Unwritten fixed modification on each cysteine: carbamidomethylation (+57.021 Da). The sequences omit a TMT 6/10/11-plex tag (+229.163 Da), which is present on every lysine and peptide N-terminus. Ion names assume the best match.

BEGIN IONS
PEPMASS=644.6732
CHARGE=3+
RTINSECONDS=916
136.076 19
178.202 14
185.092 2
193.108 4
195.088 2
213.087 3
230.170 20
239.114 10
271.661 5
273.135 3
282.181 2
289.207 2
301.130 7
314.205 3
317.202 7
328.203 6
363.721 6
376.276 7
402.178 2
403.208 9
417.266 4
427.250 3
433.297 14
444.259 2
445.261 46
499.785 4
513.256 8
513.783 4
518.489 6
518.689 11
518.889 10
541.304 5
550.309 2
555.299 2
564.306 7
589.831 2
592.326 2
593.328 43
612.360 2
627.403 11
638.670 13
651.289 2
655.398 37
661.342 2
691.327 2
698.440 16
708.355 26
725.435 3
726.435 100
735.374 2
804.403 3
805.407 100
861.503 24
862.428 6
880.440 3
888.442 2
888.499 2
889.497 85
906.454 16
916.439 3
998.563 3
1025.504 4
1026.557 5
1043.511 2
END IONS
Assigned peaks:
805.407: y5
726.435: b5
889.497: b6
445.261: b2
593.328: y3
655.398: b4
708.355: y4
861.503: a6
230.170: whole tag
136.076: Imm-Y
698.440: a5
906.454: y6
433.297: y2
638.670: parent-H2O+++
627.403: a4
239.114: int(HT)
403.208: y5++
513.256: y7-H2O++
564.306: b8++
317.202: b1
376.276: y1
301.130: int(YH)
1026.557: b7
513.783: b7++
1025.504: y7-H2O
417.266: a2
998.563: a7
273.135: int(YH-CO)
213.087: int(PD)
427.250: b2-H2O
1043.511: y7
402.178: int(YHT)
735.374: y11-H2O++
282.181: int(PLA)
691.327: y4-NH3
888.442: y6-H2O
185.092: int(PD-CO)
289.207: a1
661.342: b10-H2O++
555.299: b8-H2O++
ID: SQPLAYHTPDCGK
Estimated confidence: confident, 99%
Mods: only the fixed ones; Calculated monoisotopic mass: 1930.9977 Da; Mass error: +0.0 ppm; Intensity explained: 86%; Backbone bonds with an ion: 11 of 12; From protein: Betaine--homocysteine S-methyltransferase 1 (Bhmt, O35490); Position in protein: 246-258; Species: Mus musculus; Specificity: one end was not made by the enzyme; Order not fixed by the main ion series: P3-L4

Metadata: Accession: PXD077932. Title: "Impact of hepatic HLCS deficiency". The origin of the sample is Mus musculus. Experimental condition: run type: fraction series; material: liver; genotype: Hlcs floxed; time: 24 h fasted; tmt mix: eGFP-injected control and iCre-injected Hlcs liver knockout; fraction: 1. Protein cleavage by trypsin. Fragment spectra were generated by HCD and measured on Orbitrap Fusion Lumos.